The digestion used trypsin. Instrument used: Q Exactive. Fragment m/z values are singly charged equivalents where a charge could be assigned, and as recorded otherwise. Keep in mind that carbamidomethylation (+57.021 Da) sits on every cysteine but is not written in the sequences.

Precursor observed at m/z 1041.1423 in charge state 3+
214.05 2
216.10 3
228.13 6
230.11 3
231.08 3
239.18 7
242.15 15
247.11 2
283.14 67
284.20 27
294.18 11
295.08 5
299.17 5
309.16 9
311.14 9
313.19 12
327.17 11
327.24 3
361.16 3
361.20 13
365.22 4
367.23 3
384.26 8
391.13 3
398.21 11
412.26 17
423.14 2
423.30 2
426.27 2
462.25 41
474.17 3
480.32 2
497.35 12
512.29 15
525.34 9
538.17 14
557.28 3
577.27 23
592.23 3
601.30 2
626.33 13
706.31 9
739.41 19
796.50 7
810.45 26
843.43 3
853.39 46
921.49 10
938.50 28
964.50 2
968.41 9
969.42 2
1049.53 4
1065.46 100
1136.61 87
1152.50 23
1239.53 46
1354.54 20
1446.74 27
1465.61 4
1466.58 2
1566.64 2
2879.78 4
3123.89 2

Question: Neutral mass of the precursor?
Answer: The calculation (m/z − 1.00728) × 3 returns 3120.405 Da.

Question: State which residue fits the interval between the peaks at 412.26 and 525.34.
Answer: gap=113.08; residue=leucine or isoleucine (L/I); residue mass=113.08

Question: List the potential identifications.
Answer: AVLAGIYNTTELVM[Oxidation]M[Oxidation]QDSSPDFEDTWR
Chance of being right: 0.99
Other contenders: none

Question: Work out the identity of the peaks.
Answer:
1065.46	y8
1239.53	y10
853.39	y6
462.25	y3
284.20	b3
1152.50	y9
577.27	y4
1354.54	y11
412.26	b5
242.15	internal LAG
538.17	internal M[Oxidation]M[Oxidation]QD
361.20	y2
497.35	a6
525.34	b6
968.41	y7
706.31	y5
384.26	a5
295.08	internal M[Oxidation]M[Oxidation]
1465.61	y12-NH3
391.13	internal M[Oxidation]QD
216.10	internal NT
423.14	internal M[Oxidation]M[Oxidation]Q
247.11	internal VM[Oxidation]

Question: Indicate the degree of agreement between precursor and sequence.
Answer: Expected m/z 1041.1425; deviation -0.2 ppm.